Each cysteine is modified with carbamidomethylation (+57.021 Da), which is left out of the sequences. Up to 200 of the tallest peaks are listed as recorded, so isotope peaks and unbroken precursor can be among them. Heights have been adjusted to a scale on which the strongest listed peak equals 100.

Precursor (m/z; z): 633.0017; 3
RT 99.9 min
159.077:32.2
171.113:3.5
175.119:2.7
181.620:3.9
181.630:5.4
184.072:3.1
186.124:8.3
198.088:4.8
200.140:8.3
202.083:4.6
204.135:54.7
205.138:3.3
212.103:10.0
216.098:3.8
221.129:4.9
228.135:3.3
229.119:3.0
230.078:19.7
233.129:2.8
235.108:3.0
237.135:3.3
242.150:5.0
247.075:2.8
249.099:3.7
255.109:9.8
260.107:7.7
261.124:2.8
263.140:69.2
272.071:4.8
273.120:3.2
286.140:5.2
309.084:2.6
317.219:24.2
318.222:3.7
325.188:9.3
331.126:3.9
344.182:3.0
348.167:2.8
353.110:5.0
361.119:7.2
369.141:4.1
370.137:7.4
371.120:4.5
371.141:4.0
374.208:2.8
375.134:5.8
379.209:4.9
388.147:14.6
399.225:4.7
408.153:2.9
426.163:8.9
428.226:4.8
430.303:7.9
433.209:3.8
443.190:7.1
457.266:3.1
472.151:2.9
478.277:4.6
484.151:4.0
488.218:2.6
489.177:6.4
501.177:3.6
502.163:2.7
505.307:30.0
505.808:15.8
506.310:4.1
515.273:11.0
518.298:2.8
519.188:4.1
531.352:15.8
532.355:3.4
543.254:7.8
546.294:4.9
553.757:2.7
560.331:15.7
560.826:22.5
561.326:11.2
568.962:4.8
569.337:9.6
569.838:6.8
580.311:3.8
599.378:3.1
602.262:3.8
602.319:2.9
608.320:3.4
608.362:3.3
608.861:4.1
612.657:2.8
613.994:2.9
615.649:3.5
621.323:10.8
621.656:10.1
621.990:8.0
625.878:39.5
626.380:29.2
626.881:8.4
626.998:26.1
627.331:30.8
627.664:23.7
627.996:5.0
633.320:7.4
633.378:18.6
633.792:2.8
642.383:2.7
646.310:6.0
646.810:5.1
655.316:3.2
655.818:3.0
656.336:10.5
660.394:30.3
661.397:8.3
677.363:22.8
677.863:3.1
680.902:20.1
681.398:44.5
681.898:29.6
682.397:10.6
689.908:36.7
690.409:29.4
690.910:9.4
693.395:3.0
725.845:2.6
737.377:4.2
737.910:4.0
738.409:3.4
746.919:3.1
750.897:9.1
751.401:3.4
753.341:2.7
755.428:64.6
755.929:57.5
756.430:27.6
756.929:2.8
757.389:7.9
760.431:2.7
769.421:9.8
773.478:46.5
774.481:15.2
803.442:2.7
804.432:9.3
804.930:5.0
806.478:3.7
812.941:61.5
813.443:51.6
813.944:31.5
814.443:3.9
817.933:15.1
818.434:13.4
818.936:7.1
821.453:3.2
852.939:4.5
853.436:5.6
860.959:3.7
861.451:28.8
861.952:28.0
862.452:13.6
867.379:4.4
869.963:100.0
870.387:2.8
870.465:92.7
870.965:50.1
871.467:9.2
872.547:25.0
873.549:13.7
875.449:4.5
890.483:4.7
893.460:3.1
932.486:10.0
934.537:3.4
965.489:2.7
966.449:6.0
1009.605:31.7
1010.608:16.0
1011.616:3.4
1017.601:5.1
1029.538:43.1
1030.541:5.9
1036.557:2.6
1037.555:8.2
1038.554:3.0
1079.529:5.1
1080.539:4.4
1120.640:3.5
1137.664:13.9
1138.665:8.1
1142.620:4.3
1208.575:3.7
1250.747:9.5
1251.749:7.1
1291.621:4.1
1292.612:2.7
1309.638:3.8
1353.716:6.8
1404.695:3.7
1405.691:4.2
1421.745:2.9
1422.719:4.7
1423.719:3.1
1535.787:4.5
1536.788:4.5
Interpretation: GTNDMQLQHVIETLIGK
Posterior probability: 99%
Chemical formula: C81H137N23O27S | Backbone bonds with an ion: 15 of 16 | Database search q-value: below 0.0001 | Species: Cricetulus griseus | Precursor neutral mass: 1895.983 Da
Ions assigned: b2 (159.077); y2-H2O (186.124); internal TN-H2O (198.088); internal ND-CO (202.083); y2 (204.135); y2 iso1 (205.138); internal TN (216.098); internal ND (230.078); internal HV (237.135); internal QL (242.150); internal DM (247.075); b3-H2O (255.109); internal MQ (260.107); b3 (273.120); y3 (317.219); y3 iso1 (318.222); internal TND (331.126); internal IET (344.182); internal NDM (361.119); b4-H2O (370.137); b4-NH3 (371.120); b4-H2O iso1 (371.141); internal DMQ (375.134); internal LQH (379.209); b4 (388.147); y4 (430.303); internal IETL (457.266); internal LQHV (478.277); internal DMQL (488.218); internal NDMQ (489.177); b5-H2O (501.177); b5-NH3 (502.163); y9++ (505.307); y9++ iso1 (505.808); y9++ iso2 (506.310); b5 (519.188); y5 (531.352); y5 iso1 (532.355); b10-H2O++ (553.757); y10-H2O++ (560.331); y10-NH3++ (560.826); y10-NH3++ iso1 (561.326); y10++ (569.337); y10++ iso1 (569.838); y15+++ (580.311); y16+++ (613.994); y11++ (625.878); y11++ iso1 (626.380); y11++ iso2 (626.881); p-H2O+++ (626.998); p-H2O+++ iso1 (627.331); p-H2O+++ iso2 (627.664); p-H2O+++ iso3 (627.996); y6-H2O (642.383); y6 (660.394); y6 iso1 (661.397); y12-H2O++ (680.902); y12-NH3++ (681.398); y12-NH3++ iso1 (681.898); y12-NH3++ iso2 (682.397); y12++ (689.908); y12++ iso1 (690.409); y12++ iso2 (690.910); y13-NH3++ (746.919); y13++ (755.428); y13++ iso1 (755.929); y13++ iso2 (756.430); y13++ iso3 (756.929); y7 (773.478); y7 iso1 (774.481); y14-NH3++ (804.432); y14-NH3++ iso1 (804.930); y14++ (812.941); y14++ iso1 (813.443); y14++ iso2 (813.944); y14++ iso3 (814.443); y15-H2O++ (860.959); y15-NH3++ (861.451); y15-NH3++ iso1 (861.952); y15-NH3++ iso2 (862.452); y15++ (869.963); b8-H2O (870.387); y15++ iso1 (870.465); y15++ iso2 (870.965); y15++ iso3 (871.467); y8 (872.547); y8 iso1 (873.549); y9 (1009.605); y9 iso1 (1010.608); y9 iso2 (1011.616); y10-NH3 (1120.640); y10 (1137.664); y10 iso1 (1138.665); y11 (1250.747); y11 iso1 (1251.749)
Probably co-isolated: LGLDFPNLPYLIDGSHK, charge 3, m/z 633.67; its peaks: b2 (171.113); b4 (399.225); y4 (428.226); y5 (543.254); b5 (546.294); y6 (656.336); b7 (757.389); y7 (769.421); y8 (932.486); y9 (1029.538); y10 (1142.620); y12 (1353.716)

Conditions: The sample under study is from Cricetulus griseus. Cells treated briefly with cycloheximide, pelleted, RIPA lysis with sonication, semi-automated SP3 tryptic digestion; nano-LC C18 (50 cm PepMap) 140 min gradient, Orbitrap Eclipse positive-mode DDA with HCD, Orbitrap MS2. Digest: trypsin. The measurements used Orbitrap Eclipse as the mass spectrometer and HCD for fragmentation.